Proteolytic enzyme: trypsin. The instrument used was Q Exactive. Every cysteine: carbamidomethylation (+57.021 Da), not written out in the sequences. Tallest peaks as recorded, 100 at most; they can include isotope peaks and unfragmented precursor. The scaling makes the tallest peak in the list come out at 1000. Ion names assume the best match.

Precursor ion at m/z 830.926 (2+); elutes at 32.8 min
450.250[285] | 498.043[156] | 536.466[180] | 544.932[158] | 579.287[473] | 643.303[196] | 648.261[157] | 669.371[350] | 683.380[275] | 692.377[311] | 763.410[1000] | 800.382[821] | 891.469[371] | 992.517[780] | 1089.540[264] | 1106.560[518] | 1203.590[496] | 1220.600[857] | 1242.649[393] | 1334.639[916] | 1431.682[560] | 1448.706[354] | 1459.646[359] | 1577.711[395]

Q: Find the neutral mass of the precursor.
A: 1659.837 Da; that is (m/z − 1.00728) times 2.

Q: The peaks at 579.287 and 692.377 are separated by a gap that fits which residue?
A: Gap 113.090: leucine or isoleucine (L/I), residue mass 113.084.

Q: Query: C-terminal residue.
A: R, that is, arginine.

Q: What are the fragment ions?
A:
y3+ +QFR: 450.25
y4+ +E: 579.29
y5+ +L: 692.38
y6+ +A: 763.41
y7+ +Q: 891.47
y8+ +T: 992.52
y9+ +N: 1106.56
y10+ +N: 1220.60
y11+ +N: 1334.64
y12+ +N: 1448.71
y9-NH3+: 1089.54
y10-NH3+: 1203.59
y12-NH3+: 1431.68

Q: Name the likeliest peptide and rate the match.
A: LVNNNNTQALEQFR
ID confidence: very high, 99%
Next best: -

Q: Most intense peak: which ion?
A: m/z 763.410 = y6+; the last 6 residues (ALEQFR), charge 1+.

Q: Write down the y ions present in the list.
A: y3, y4, y5, y6, y7, y8, y9, y10, y11 and y12.